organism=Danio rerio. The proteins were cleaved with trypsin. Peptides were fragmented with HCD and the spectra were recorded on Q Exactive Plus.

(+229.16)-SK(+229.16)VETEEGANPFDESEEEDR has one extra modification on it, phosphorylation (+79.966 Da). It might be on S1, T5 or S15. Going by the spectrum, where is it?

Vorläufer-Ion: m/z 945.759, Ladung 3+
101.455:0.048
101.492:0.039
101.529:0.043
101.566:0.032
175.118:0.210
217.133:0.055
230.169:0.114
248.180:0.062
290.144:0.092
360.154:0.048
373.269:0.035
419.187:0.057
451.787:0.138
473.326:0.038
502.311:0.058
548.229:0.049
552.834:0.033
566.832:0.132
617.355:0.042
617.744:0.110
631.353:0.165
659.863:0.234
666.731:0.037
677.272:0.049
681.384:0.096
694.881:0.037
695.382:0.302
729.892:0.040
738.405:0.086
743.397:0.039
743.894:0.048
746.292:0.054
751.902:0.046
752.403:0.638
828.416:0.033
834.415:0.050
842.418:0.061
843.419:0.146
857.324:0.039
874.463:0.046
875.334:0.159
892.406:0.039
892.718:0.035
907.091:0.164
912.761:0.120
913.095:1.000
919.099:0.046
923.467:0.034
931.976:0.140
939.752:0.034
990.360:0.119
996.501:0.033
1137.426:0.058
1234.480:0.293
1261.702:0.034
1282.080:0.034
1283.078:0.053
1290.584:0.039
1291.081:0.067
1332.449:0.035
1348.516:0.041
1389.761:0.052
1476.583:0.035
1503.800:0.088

The modification is placed on S15, which gives (+229.16)-SK(+229.16)VETEEGANPFDES(+79.97)EEEDR. Judged by b8++ at 659.863, b9++ at 695.382 and b10++ at 752.403, the fit is to S15 and not to T5. The fragment evidence, b8++ at 659.863, b9++ at 695.382 and b10++ at 752.403, agrees with S15 but not with S1.

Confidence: 99%
Fragment matches: 175.118 is y1, 290.144 is y2, 419.187 is y3, 548.229 is y4, 677.272 is y5, 1332.449 is y10, 666.731 is y10++, 451.787 is b4++, 502.311 is b5++, 566.832 is b6++, 1261.702 is b7, 631.353 is b7++, 659.863 is b8++, 1389.761 is b9, 695.382 is b9++, 1503.800 is b10, 752.403 is b10++, 874.463 is b12++, 931.976 is b13++, 996.501 is b14++, 746.292 is y6-H3PO4, 875.334 is y7-H3PO4, 990.360 is y8-H3PO4, 1137.426 is y9-H3PO4, 1234.480 is y10-H3PO4, 617.744 is y10-H3PO4++, 1348.516 is y11-H3PO4, 1476.583 is y13-H3PO4, 743.397 is b10-H2O++, 743.894 is b10-NH3++, 923.467 is b13-NH3++, 1282.080 is b19-H3PO4++, 913.095 is precursor-H3PO4+++, 939.752 is precursor-H2O+++, 360.154 is internal PFD, 230.169 is cleaved tag